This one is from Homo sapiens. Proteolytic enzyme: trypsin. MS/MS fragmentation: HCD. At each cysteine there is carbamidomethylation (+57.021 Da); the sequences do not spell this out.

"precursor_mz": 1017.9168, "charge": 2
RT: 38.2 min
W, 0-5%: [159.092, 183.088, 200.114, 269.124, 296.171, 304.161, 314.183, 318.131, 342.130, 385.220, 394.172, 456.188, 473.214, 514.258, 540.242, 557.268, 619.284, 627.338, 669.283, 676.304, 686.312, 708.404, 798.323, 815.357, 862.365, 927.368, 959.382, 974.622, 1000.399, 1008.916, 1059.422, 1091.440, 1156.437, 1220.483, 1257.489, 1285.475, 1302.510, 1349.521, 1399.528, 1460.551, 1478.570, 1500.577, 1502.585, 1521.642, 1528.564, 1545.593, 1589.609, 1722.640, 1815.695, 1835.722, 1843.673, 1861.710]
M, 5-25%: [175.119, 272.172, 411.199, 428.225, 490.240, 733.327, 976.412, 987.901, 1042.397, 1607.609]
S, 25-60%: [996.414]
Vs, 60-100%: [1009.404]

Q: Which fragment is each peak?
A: 1009.404 is prec-NH3(2+) | 976.412 is y8 | 175.119 is y1 | 733.327 is y6 | 1042.397 is b8-NH3 | 1607.609 is y13 | 411.199 is b3-NH3 | 490.240 is y3 | 428.225 is b3 | 1349.521 is y11 | 159.092 is immonium W | 1528.564 is b13-NH3 | 1059.422 is b8 | 1478.570 is y12 | 1091.440 is y9 | 1220.483 is y10 | 473.214 is y3-NH3 | 200.114 is b1 | 959.382 is y8-NH3 | 1285.475 is b10-NH3 | 1545.593 is b13 | 1156.437 is b9-NH3 | 540.242 is b4-NH3 | 1008.916 is prec-H2O(2+) | 927.368 is b7-NH3 | 1722.640 is y14 | 686.312 is b5 | 862.365 is y7 | 798.323 is b6-NH3 | 1835.722 is y15 | 1589.609 is y13-H2O | 619.284 is y4 | 676.304 is y5 | 557.268 is b4 | 304.161 is y2 | 669.283 is b5-NH3 | 1460.551 is y12-H2O | 1399.528 is b12-NH3 | 815.357 is b6 | 1302.510 is b10 | 296.171 is b2-NH3

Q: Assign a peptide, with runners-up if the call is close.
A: (carb)-RLDEEEEDNEGGEWER (confidence 99%)

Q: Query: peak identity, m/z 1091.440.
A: m/z 1091.440 = y9; the last 9 residues (DNEGGEWER), charge 1+.

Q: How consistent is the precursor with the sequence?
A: Computed m/z 1017.9172, giving -0.4 ppm error.